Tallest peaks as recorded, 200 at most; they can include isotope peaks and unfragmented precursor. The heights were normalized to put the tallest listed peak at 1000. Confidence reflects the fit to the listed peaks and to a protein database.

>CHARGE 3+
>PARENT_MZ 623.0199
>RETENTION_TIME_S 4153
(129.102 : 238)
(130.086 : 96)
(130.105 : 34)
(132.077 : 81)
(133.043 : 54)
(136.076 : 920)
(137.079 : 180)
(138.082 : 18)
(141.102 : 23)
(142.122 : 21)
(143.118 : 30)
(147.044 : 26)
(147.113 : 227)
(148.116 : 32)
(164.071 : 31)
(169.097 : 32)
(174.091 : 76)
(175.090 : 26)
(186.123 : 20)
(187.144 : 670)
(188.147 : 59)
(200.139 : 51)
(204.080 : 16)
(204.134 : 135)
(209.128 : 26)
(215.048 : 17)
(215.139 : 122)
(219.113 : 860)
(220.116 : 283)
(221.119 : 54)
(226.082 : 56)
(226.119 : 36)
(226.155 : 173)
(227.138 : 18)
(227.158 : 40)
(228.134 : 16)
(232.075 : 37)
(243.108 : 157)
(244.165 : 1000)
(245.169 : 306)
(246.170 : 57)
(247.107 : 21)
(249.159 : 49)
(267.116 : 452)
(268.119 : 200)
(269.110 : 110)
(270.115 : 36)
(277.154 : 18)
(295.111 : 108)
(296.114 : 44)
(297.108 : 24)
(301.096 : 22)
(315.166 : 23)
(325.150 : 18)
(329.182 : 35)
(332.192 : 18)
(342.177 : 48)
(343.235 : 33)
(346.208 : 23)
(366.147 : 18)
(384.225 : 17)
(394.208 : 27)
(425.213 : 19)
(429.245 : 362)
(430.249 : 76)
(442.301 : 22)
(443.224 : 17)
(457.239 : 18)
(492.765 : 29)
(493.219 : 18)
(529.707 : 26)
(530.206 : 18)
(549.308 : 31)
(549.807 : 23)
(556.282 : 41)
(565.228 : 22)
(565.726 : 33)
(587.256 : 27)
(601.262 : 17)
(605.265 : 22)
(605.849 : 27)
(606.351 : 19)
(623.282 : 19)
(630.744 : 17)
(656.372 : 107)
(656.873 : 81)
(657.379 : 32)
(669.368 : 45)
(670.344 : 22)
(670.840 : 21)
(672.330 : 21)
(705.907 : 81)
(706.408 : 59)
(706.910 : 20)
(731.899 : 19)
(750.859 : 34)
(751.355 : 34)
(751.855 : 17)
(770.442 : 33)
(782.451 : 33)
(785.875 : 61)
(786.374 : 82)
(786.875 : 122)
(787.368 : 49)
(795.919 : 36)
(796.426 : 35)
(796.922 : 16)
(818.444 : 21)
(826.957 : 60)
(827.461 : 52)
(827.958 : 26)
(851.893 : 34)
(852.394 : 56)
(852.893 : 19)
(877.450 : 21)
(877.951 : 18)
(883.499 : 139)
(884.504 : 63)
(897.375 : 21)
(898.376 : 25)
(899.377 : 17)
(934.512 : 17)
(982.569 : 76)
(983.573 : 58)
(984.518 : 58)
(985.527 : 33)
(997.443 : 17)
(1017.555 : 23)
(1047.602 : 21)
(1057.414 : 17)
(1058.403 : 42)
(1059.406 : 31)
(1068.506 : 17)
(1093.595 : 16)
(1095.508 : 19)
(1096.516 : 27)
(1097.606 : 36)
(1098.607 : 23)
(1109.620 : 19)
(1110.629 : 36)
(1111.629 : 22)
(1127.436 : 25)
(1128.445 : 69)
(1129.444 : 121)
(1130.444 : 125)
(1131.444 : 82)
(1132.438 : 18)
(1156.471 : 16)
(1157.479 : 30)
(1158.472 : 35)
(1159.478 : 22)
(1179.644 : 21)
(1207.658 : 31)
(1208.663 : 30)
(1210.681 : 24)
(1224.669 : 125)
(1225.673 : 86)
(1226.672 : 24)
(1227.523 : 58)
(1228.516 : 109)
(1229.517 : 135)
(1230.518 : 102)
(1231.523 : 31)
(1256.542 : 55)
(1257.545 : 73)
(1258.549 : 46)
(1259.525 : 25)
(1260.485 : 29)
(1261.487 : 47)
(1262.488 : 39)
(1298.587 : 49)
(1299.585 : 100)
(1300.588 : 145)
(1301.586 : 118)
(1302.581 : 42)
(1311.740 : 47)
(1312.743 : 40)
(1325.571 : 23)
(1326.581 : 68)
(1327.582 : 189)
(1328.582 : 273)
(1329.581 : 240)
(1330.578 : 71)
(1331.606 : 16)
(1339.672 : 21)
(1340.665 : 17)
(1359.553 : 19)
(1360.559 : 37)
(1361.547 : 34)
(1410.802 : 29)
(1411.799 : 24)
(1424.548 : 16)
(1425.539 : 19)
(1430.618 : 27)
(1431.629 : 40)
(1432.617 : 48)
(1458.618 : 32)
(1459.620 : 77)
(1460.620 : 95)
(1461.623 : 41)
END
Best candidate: unassigned

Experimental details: The sample comes from Trichoplusia ni. Proteolysis was carried out with trypsin. Instrument = Orbitrap Exploris 480; fragmentation = HCD.